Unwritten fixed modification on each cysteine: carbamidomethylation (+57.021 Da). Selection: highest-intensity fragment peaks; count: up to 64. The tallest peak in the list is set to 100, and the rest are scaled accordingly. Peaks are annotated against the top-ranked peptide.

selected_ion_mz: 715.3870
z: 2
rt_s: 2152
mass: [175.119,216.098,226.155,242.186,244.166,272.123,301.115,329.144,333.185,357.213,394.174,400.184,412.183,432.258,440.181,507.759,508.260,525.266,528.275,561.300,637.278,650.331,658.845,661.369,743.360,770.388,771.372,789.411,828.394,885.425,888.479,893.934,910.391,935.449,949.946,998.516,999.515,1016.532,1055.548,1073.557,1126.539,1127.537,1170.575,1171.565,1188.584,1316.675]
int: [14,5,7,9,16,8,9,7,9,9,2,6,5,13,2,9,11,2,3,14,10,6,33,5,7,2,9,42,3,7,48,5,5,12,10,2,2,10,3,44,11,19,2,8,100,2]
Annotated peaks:
ion	m/z
y1	175.12
b2	242.19
internal DGQ	301.12
y3	333.19
b3	357.21
internal DGQV	400.18
y4	432.26
b5-NH3	525.27
y10-H2O++	528.28
y5	561.30
y12-NH3++	650.33
y12++	658.85
y7	789.41
y8	888.48
b9	998.52
y9-NH3	999.52
y9	1016.53
y10-H2O	1055.55
y10	1073.56
y11-H2O	1170.58
y11-NH3	1171.57
y11	1188.58
y12	1316.68
Top hit: IKDGQVEVEVASR
P(correct): 0.99
PTMs: none
Chemical formula: C60H104N18O22
Calculated mass: 1428.7573 Da
Backbone bonds with an ion: 10 of 12
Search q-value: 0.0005
Measured neutral mass: 1428.759 Da

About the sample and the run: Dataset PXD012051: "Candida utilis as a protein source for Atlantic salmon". Source organism: Salmo salar. Recorded for this sample: material: blood plasma. Proteolysis: trypsin. Spectra were acquired on Q Exactive.